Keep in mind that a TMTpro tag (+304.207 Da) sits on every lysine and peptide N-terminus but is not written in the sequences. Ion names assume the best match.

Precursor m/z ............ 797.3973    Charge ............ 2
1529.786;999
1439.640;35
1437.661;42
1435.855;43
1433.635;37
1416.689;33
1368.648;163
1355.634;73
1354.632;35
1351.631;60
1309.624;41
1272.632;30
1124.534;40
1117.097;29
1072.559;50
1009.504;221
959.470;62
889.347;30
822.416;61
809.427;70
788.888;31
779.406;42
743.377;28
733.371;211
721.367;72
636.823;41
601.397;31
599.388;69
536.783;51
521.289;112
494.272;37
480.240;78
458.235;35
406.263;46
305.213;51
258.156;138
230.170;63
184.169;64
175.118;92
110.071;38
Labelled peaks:
ion	m/z
y1 +R	175.118
b1 +T	406.263
b2 +D	521.289
b4 +AE	721.367
b5 +T	822.416
b6 +H	959.470
b6^2	480.240
b7 +L	1072.559
b7^2	536.783
b9 +AE	1272.632
b9^2	636.823
y2-64	258.156
y4-64	458.235
y7-64	809.427
y9-64	1009.504
y10-64	1124.534
precursor-17^2	788.888
immonium H	110.071
whole tag	305.213
Call: TDAETHLAEM[+15.9949]R
Match confidence: firm, 99%
Calculated monoisotopic mass: 1592.7789 Da | Error: +0.7 ppm | Explained intensity: 38% | Bonds covered: 8 of 10 | Species: Mus musculus | Precursor neutral mass: 1592.780 Da

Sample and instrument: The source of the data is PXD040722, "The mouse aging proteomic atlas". Organism: Mus musculus. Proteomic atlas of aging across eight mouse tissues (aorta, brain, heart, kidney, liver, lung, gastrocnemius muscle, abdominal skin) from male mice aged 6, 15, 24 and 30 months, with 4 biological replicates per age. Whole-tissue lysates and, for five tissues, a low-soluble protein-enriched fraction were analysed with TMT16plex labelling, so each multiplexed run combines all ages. Conditions of this sample: strain: C57BL/6J; genotype: wild type; mixed in run: ages 6, 15, 24 and 30 months. The enzyme used for digestion was trypsin. The measurements were made on Orbitrap Fusion Lumos.